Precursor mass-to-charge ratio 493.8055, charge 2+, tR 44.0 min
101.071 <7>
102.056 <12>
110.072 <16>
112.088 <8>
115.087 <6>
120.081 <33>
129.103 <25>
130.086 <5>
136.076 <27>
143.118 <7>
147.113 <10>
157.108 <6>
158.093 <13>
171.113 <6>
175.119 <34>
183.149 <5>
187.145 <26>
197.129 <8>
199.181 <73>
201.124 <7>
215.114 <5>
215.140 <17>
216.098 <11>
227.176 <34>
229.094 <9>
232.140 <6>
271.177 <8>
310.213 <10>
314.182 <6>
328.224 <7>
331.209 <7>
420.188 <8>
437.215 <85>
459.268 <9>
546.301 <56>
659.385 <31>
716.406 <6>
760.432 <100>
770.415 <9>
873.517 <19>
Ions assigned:
y1	175.119
y2	232.140
y3	331.209
y4	459.268
y5	546.301
y6	659.385
y7	760.432
y8	873.517
b2	227.176
b3	328.224
y1-H2O	157.108
y1-NH3	158.093
y2-NH3	215.114
y3-NH3	314.182
b3-H2O	310.213
a2	199.181
internal LT-CO	187.145
internal LT-H2O	197.129
internal LS	201.124
internal LT	215.140
internal SQ	216.098
imm Q	101.071
imm R-NH3	112.088
Rank 1: ILTLSQVGR
Confidence in the match: secure
Also possible: none
Precursor mass error: +4.5 ppm
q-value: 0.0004
Taxon: Equus caballus
Measured neutral mass: 985.596 Da

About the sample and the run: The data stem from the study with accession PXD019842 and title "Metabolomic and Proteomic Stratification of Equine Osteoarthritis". Sample from Equus caballus. Enzymatic digestion was performed using trypsin. The mass spectrometer was Q Exactive.